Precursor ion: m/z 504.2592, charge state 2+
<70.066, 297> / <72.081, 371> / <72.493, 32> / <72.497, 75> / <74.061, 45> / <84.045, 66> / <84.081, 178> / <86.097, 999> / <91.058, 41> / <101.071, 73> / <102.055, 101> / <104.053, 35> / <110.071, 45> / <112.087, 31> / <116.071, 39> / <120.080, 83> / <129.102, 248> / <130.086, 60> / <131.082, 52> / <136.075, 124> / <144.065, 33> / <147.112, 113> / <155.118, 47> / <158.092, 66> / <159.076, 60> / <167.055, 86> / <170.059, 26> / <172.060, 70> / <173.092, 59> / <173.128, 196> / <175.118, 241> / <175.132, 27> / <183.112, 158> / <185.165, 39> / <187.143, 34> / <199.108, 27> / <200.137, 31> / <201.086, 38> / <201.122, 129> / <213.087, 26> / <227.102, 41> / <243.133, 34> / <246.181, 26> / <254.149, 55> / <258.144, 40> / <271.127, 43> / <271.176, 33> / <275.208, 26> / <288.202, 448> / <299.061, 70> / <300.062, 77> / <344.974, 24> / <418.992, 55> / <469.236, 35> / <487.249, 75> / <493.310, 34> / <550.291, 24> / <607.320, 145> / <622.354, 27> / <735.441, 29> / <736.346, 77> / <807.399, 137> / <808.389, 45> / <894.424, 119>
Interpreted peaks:
m/z 175.118: y1 +R
m/z 288.202: y2 +I
m/z 550.291: y4 +FD
m/z 607.320: y5 +G
m/z 807.399: y7 +AE
m/z 894.424: y8 +S
m/z 201.122: b2 +LS
m/z 158.092: y1-17
m/z 271.176: y2-17
m/z 183.112: b2-18
m/z 254.149: b3-18
m/z 173.128: a2
m/z 131.082: int SA-28
m/z 159.076: int SA
m/z 173.092: int AE-28
m/z 201.086: int AE
m/z 84.045: immonium E-18
m/z 86.097: immonium L/I
m/z 102.055: immonium E
m/z 112.087: immonium R-17
m/z 120.080: immonium F
Call: LSAEGFDIR [99%]
PTMs: none
Calculated mass: 1006.5084 Da
Error: -4.5 ppm
Share of listed intensity explained: 52%
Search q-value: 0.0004
Protein match: Putative Inositol-phosphate phosphatase (NITMOv2_4820, A0A0K2GJQ6)
Protein positions: 24-32
Organism: Nitrospira moscoviensis
Order not shown by the fragments: A3-E4, F6-D7

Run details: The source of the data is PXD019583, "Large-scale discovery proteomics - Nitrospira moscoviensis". Sampled organism(s): Nitrospira moscoviensis. The sample: run type: fraction series; strain: M-1; genome: NZ_CP011801.1; material: cells; medium: NOB mineral salts medium with nitrite; setting: membrane bioreactor, steady state; extract: soluble protein fraction, high pH reversed-phase fractionated; fraction: high pH fraction 3. Digestion enzyme: trypsin. Acquisition was done on Q Exactive.